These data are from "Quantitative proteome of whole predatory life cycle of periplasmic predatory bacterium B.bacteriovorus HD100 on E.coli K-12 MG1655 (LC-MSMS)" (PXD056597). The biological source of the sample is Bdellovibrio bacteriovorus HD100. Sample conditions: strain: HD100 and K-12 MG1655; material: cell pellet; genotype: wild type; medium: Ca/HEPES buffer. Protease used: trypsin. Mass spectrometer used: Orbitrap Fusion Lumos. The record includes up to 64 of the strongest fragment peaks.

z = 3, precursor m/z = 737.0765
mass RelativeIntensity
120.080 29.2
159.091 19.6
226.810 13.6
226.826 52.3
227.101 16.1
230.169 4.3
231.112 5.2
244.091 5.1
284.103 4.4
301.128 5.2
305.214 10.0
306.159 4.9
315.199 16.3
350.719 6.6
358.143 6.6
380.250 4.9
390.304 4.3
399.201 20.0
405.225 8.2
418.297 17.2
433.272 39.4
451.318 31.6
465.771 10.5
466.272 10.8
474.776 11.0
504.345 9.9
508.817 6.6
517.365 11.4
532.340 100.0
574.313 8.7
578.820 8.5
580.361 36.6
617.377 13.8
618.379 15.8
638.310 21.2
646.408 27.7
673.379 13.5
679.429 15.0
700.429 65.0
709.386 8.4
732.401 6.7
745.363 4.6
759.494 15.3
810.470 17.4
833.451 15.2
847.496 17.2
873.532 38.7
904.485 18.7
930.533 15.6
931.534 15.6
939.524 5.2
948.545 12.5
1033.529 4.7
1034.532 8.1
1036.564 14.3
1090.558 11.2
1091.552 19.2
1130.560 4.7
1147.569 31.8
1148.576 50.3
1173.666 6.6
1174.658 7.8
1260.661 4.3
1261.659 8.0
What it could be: {"[TMTpro]-IVELNWNPEMVEK[TMTpro]": "99%"}
Formula: C88[13C]14H163N19[15N]4O28S; Mass error: -1.5 ppm; Explained intensity: 25%; Bond coverage: 10 of 12; Source protein: Glutamine--fructose-6-phosphate aminotransferase [isomerizing] (glmS, Q6MHW0); Position in protein: 233-245; Organism: Bdellovibrio bacteriovorus; Order not shown by the fragments: W6-N7, P8-E9
Peak annotations:
873.532  b5
580.361  y2
451.318  y1
646.408  b3
159.091  immonium W
810.470  y4
418.297  b1
759.494  b4
679.429  y3
1036.564  y6
517.365  b2
305.214  intact tag
358.143  PEM internal
1173.666  b7
390.304  a1